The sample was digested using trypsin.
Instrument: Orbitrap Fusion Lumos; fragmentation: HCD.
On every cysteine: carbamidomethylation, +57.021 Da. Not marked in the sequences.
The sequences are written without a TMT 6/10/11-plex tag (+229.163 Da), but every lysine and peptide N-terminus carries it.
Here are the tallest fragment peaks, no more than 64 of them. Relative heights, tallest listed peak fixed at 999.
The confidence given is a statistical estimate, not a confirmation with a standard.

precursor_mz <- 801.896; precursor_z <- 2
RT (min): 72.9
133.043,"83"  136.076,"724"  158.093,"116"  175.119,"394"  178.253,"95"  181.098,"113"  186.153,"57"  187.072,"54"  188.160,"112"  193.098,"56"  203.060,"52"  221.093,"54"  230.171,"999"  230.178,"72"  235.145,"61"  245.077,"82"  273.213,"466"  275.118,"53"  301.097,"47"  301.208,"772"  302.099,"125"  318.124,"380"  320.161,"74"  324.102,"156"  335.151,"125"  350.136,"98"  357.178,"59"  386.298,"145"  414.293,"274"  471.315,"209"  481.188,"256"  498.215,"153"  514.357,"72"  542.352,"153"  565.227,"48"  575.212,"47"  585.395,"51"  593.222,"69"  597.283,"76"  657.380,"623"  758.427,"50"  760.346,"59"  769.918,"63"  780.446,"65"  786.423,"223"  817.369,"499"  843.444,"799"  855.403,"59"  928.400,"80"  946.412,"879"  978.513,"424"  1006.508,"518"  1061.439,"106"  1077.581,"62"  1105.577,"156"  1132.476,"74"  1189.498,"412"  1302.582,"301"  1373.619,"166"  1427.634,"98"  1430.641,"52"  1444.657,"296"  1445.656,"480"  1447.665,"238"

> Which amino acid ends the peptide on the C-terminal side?
Arginine, i.e. R.

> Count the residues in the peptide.
Its length is 12 residues.

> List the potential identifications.
- AIGADEGYVYCR (confidence 99%)

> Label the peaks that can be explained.
230.171: cleaved tag | 946.412: y7 | 843.444: b7 | 301.208: b1 | 136.076: immonium Y | 657.380: b5 | 1006.508: b8 | 817.369: y6 | 273.213: a1 | 978.513: a8 | 1189.498: y10 | 175.119: y1 | 318.124: y2-NH3 | 1302.582: y11 | 414.293: b2 | 481.188: y3-NH3 | 786.423: b6 | 471.315: b3 | 1105.577: b9 | 324.102: int(YC) | 498.215: y3 | 542.352: b4 | 386.298: a2 | 335.151: y2 | 302.099: int(DEG) | 158.093: y1-NH3 | 1061.439: y8 | 350.136: int(EGY) | 133.043: immonium C(cam) | 245.077: int(DE) | 928.400: y7-H2O | 597.283: y4 | 320.161: int(GYV) | 1132.476: y9 | 514.357: a4 | 1077.581: a9 | 357.178: int(IGAD) | 760.346: y5 | 193.098: int(GY-CO) | 187.072: int(AD) | 221.093: int(GY) | 758.427: a6